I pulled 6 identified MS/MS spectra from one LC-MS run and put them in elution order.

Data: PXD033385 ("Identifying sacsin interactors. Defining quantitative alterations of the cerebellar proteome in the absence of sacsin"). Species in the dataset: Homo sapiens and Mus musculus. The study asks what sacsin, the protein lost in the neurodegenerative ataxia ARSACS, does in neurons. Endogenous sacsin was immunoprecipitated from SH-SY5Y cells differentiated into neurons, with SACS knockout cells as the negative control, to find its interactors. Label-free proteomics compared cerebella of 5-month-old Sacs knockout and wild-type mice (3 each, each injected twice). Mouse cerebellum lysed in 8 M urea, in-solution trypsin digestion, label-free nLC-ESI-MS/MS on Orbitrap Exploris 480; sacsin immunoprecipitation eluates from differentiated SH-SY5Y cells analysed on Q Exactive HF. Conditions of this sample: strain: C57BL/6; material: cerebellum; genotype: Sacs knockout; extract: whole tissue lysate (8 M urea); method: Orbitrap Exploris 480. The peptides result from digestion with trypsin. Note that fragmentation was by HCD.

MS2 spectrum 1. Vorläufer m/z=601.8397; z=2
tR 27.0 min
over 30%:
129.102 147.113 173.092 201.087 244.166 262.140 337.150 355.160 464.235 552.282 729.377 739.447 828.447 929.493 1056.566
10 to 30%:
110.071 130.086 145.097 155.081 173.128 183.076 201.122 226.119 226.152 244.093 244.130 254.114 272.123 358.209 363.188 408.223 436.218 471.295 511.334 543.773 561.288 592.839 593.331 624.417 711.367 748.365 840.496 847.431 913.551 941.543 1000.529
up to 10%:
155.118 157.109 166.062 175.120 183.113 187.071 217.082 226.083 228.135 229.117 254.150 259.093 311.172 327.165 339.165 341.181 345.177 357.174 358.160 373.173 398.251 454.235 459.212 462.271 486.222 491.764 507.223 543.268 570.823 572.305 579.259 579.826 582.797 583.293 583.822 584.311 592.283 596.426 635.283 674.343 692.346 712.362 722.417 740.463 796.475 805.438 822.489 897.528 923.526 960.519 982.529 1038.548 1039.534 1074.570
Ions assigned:
147.113	y1
262.140	y2
363.188	y3
464.235	y4
579.259	y5
692.346	y6
805.438	y7
398.251	b3
511.334	b4
624.417	b5
739.447	b6
840.496	b7
941.543	b8
1056.566	b9
129.102	y1-18
130.086	y1-17
244.130	y2-18
345.177	y3-18
722.417	b6-17
822.489	b7-18
923.526	b8-18
462.271	b8-18(2+)
1038.548	b9-18
1039.534	b9-17
596.426	a5
913.551	a8
592.839	precursor-18(2+)
593.331	precursor-17(2+)
Hits:
- RQLLLDTTDK [confident]
Backbone bonds with an ion: 7 of 9
Probably co-isolated: EAATVEELNPK (2+, m/z 600.81): b2 201.087, y2 244.166, b3 272.123, y3 358.209, b4 373.173, y4 471.295, y6 729.377, y7 828.447, y8 929.493, y9 1000.529

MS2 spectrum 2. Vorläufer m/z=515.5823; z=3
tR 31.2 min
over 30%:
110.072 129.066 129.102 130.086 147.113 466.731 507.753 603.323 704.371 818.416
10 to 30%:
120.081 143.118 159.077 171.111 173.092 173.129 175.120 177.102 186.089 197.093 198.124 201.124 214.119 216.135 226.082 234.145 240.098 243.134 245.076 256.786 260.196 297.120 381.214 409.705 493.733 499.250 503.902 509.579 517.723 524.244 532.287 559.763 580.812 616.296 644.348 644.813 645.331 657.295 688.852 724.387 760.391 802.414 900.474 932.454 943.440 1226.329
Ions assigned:
147.113	y1
234.145	y2
381.214	y3
760.391	y6
559.763	y9(2+)
616.296	y10(2+)
644.813	y11(2+)
129.102	y1-18
130.086	y1-17
216.135	y2-18
493.733	y8-17(2+)
240.098	b2-17
297.120	b3-17
524.244	b5-18
509.579	precursor-18(3+)
110.072	imm. H
120.081	imm. F
Hits:
- QQGLDENHELFSK [confident]
Backbone bonds with an ion: 7 of 12

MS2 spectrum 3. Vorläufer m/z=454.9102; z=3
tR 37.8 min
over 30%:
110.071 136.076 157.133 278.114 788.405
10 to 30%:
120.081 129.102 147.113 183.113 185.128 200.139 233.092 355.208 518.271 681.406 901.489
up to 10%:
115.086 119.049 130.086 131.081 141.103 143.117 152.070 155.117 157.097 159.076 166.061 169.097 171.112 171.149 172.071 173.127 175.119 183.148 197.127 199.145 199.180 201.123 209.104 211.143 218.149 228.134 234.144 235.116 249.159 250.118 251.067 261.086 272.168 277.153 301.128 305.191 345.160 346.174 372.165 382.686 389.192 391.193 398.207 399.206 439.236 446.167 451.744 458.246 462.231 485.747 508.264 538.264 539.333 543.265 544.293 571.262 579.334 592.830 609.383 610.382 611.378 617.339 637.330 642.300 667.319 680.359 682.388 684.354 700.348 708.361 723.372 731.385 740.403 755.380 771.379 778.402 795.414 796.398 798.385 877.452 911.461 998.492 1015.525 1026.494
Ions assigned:
147.113	y1
218.149	y2
355.208	y3
518.271	y4
617.339	y5
731.385	y6
788.405	y7
901.489	y8
1015.525	y9
508.264	y9(2+)
185.128	b2
462.231	b4
129.102	y1-18
130.086	y1-17
200.139	y2-18
201.123	y2-17
771.379	y7-17
157.133	a2
143.117	int. IG-28
171.112	int. IG
172.071	int. GN
209.104	int. HA
228.134	int. NI
249.159	int. LY-28
250.118	int. YN-28
277.153	int. LY
278.114	int. YN
301.128	int. YH
372.165	int. YHA
110.071	imm. H
136.076	imm. Y
Hits:
- ALYNIGNVYHAK [probable]
- ALYNLGNVYHAK [unlikely]
Mass alone cannot separate the I and L versions.
Backbone bonds with an ion: 10 of 11

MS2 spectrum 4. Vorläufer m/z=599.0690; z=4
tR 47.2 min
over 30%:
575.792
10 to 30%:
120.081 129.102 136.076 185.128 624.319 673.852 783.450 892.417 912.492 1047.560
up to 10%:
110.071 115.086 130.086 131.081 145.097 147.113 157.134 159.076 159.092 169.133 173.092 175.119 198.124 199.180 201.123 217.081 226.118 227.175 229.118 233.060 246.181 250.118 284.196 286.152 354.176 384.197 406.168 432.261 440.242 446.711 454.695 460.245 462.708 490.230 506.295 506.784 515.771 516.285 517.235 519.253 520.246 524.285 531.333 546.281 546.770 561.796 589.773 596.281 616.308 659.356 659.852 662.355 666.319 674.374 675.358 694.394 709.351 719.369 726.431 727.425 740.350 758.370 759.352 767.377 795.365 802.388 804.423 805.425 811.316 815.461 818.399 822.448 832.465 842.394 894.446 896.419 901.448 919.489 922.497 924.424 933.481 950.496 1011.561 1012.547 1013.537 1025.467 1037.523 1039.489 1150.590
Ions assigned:
147.113	y1
246.181	y2
432.261	y3
531.333	y4
694.394	y5
822.448	y6
1047.560	y8
524.285	y8(2+)
227.175	b2
575.792	b10(2+)
384.197	b10(3+)
624.319	b11(2+)
673.852	b12(2+)
129.102	y1-18
130.086	y1-17
805.425	y6-17
933.481	y7-17
515.771	y8-17(2+)
199.180	a2
198.124	int. PQ-28
226.118	int. PQ
286.152	int. VW
354.176	int. PQQ
519.253	int. QQYV
616.308	int. PQQYV
802.388	int. PQQYVW
110.071	imm. H
136.076	imm. Y
159.092	imm. W
Hits:
- LLLHC[+57.0215]EGRGNPVPQQYVWVK [confident]
Backbone bonds with an ion: 10 of 19
Protein: Cell adhesion molecule 3 (Cadm3, Q99N28)
Taxon: Mus musculus

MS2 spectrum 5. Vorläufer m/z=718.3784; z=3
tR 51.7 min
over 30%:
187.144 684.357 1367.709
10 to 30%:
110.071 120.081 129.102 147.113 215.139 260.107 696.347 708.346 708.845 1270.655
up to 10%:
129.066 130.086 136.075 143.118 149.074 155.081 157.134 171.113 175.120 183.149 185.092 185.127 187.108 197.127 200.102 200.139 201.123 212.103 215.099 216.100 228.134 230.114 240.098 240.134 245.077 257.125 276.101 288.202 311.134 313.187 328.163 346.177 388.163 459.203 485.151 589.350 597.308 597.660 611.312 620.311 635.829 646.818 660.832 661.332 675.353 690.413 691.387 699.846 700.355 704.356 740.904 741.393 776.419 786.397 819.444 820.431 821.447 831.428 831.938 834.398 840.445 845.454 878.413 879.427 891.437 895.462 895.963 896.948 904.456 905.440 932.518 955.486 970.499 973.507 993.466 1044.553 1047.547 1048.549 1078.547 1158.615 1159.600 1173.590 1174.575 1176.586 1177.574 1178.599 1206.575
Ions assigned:
147.113	y1
845.454	y6
973.507	y7
1044.553	y8
1173.590	y9
1270.655	y10
635.829	y10(2+)
1367.709	y11
684.357	y11(2+)
740.904	y12(2+)
776.419	y13(2+)
840.445	y14(2+)
215.139	b2
346.177	b3
129.102	y1-18
130.086	y1-17
675.353	y11-18(2+)
831.428	y14-18(2+)
831.938	y14-17(2+)
895.462	y15-18(2+)
895.963	y15-17(2+)
197.127	b2-18
328.163	b3-18
187.144	a2
157.134	int. AL-28
185.127	int. AL
200.102	int. QA
200.139	int. QV-28
228.134	int. QV
257.125	int. QQ
260.107	int. MQ
313.187	int. QAL
388.163	int. MQQ
459.203	int. MQQA
Hits:
- TLMQQALPPEAQQVRWEK [confident]
Backbone bonds with an ion: 12 of 17
Protein: ADP-ribosylation factor-binding protein GGA1 (Gga1, Q8R0H9)
Taxon: Mus musculus

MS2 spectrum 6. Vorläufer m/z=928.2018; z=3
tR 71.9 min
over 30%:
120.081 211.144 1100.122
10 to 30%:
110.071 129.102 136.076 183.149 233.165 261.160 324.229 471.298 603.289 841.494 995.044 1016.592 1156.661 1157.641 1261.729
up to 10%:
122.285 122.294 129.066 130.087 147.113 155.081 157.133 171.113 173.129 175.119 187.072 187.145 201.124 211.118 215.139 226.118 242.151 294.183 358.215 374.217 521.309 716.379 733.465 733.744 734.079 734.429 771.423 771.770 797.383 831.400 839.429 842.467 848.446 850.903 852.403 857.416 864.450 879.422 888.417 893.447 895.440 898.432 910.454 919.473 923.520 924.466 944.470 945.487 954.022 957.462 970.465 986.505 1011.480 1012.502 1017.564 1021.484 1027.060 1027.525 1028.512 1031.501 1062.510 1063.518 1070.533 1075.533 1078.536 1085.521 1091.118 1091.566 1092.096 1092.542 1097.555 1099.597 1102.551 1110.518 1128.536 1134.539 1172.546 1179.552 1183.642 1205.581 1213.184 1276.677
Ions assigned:
147.113	y1
294.183	y2
521.309	y4
733.465	y6
1016.592	y9
1276.677	y11
995.044	y17(2+)
1100.122	y19(2+)
1156.661	y20(2+)
1213.184	y21(2+)
1261.729	y22(2+)
261.160	b2
358.215	b3
471.298	b4
129.102	y1-18
130.087	y1-17
1091.118	y19-18(2+)
923.520	b16-18(2+)
233.165	a2
324.229	int. IPL
120.081	imm. F
136.076	imm. Y
Hits:
- FIPLIPIPERTTKPYPADIVVQFK [probable]
Backbone bonds with an ion: 11 of 23